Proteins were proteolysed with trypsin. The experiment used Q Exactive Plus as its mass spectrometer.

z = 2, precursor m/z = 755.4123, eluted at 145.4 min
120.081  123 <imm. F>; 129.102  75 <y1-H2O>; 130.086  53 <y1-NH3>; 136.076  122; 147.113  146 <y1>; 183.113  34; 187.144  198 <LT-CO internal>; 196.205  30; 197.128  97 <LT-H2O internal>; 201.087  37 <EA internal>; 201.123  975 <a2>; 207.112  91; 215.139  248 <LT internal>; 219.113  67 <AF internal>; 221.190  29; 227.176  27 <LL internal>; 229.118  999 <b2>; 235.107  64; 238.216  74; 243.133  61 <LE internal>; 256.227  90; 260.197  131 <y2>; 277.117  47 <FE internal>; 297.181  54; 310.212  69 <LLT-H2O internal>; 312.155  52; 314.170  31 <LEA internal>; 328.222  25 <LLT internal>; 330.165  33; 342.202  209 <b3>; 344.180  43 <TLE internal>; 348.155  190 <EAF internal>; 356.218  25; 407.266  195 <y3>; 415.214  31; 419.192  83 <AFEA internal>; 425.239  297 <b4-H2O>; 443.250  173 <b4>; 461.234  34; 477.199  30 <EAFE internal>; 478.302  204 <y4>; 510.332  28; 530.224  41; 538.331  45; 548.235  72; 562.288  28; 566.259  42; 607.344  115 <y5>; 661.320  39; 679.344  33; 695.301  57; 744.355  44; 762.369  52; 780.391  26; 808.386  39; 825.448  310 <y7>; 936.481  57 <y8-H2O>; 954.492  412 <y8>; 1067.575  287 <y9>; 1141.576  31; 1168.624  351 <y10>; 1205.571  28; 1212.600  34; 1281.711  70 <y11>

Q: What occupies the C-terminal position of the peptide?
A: Lysine [K].

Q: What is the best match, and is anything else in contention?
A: DLLTLEAFEAFLK (99%)

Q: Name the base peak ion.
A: The signal at m/z 229.118 corresponds to b2, namely the first 2 residues (DL), charge 1+.